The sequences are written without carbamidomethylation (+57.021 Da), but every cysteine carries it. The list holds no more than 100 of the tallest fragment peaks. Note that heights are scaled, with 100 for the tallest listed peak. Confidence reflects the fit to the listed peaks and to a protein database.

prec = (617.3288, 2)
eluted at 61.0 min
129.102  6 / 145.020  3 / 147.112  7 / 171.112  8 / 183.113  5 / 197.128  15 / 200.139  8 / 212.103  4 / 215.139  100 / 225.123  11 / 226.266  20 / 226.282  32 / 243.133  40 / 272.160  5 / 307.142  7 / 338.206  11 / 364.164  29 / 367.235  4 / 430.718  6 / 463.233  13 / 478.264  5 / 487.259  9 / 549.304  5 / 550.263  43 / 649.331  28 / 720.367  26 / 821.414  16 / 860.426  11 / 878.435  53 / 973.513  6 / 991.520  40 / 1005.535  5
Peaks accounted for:
* 147.11 = y1
* 307.14 = y2
* 364.16 = y3
* 463.23 = y4
* 550.26 = y5
* 649.33 = y6
* 720.37 = y7
* 821.41 = y8
* 878.44 = y9
* 991.52 = y10
* 243.13 = b2
* 129.10 = y1-H2O
* 860.43 = y9-H2O
* 430.72 = y9-H2O++
* 973.51 = y10-H2O
* 487.26 = y10-H2O++
* 225.12 = b2-H2O
* 338.21 = b3-H2O
* 215.14 = a2
* 171.11 = int LG
* 272.16 = int LGT
Candidate: EILGTAVSVGCK
Estimated confidence: 0.99
PTMs: only the fixed ones
Calculated mass: 1232.6435 Da
Explained intensity: 82%
Cleavages seen: 10 of 11
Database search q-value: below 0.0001
Measured neutral mass: 1232.643 Da
Residues the ladder does not order: E1-I2

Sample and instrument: Organisms in this study: Synechocystis sp. PCC 6803 and Chlamydomonas reinhardtii. Digitonin lysis, anti-VIPP1 (Protein A Dynabeads) or anti-FLAG M2 immunoprecipitation, SDS-PAGE, in-gel reduction, alkylation and trypsin digestion; nano-LC C18 with Orbitrap Exploris 480 FAIMS DDA or Orbitrap Astral DIA. Recorded for this sample: extract: co-immunoprecipitation eluate, in-gel trypsin digest. Enzyme: trypsin. Fragmentation was carried out by HCD.